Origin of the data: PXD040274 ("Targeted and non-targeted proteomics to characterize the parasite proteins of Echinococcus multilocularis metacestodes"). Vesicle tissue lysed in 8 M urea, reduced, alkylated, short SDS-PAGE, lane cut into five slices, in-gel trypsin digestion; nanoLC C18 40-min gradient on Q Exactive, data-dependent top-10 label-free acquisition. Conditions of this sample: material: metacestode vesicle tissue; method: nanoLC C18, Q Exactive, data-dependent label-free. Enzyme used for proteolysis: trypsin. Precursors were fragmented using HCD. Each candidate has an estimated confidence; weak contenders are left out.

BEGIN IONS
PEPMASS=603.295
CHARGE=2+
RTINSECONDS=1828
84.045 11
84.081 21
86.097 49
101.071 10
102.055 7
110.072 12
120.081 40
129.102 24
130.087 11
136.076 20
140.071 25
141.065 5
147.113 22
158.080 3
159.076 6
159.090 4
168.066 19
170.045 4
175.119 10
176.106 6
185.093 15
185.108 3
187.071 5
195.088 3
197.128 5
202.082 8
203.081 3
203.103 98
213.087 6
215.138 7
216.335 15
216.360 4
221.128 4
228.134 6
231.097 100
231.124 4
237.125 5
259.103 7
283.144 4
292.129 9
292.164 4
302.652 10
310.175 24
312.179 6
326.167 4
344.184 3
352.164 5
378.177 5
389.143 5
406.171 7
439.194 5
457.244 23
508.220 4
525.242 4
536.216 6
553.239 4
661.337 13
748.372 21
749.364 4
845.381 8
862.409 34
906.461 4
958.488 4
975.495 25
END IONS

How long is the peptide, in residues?
10 residues long.

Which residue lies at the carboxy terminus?
Lysine (K)

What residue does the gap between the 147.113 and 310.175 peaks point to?
Spacing 163.062 -> tyrosine (Y), residue mass 163.063.

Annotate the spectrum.
84.045 = Imm-E-18, 84.081 = Imm-K-17, 86.097 = Imm-L/I, 102.055 = Imm-E, 120.081 = Imm-F, 129.102 = y1-18, 130.087 = y1-17, 136.076 = Imm-Y, 147.113 = y1, 202.082 = internal NS, 203.103 = a2, 213.087 = b2-18, 228.134 = internal IN, 231.097 = b2, 259.103 = internal NSG, 292.129 = internal SGF, 292.164 = y2-18, 310.175 = y2, 326.167 = b3-18, 344.184 = b3, 352.164 = internal GFF, 406.171 = internal NSGF, 439.194 = internal SGFF, 457.244 = y3, 661.337 = y5, 748.372 = y6, 845.381 = y7-17, 862.409 = y7, 975.495 = y8

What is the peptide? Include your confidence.
TEINSGFFYK (prob. 99%)

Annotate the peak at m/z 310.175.
The ion y2 gives the peak at m/z 310.175; it corresponds to the last 2 residues (YK), charge 1+.

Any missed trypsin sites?
None present.

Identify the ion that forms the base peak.
m/z 231.097 = b2; the first 2 residues (TE), charge 1+.